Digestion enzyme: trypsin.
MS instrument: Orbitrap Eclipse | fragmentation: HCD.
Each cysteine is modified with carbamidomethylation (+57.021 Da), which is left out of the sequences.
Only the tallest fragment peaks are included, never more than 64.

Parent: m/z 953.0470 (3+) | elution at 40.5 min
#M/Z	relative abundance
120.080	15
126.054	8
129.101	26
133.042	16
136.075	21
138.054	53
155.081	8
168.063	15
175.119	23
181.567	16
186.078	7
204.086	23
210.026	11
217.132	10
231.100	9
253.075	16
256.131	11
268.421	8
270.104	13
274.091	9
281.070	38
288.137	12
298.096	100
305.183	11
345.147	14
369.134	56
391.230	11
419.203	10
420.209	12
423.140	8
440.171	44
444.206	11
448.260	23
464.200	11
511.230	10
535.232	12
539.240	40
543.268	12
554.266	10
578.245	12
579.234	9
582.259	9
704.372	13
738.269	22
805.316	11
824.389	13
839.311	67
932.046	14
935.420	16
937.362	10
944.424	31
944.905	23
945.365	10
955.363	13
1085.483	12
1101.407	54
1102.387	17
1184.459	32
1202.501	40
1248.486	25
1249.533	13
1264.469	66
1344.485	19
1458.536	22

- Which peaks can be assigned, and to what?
  120.080 -> immonium F | 133.042 -> a1+ | 136.075 -> immonium Y | 175.119 -> y1+ | 256.131 -> int(PGT) | 270.104 -> a2+ | 298.096 -> b2+ | 369.134 -> b3+ | 440.171 -> b4+ | 464.200 -> y3+ | 539.240 -> b5+ | 543.268 -> b10++ | 578.245 -> y4+ | 582.259 -> int(PGTYY) | 738.269 -> y5+ | 839.311 -> y6+ | 1101.407 -> y8+ | 1344.485 -> y10-CH4SO+

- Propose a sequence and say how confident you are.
  CHAAVKPGTYYSNCM[+15.9949]FDTCNCER
Posterior probability: 0.98

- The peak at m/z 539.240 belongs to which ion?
  The signal at m/z 539.240 corresponds to b5+, namely the first 5 residues (CHAAV), charge 1+.

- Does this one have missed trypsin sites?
  There are none.

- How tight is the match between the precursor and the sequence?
  Error in ppm: +0.3 (calculated m/z 953.0467).

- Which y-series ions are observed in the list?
  y1, y3, y4, y5, y6 and y8.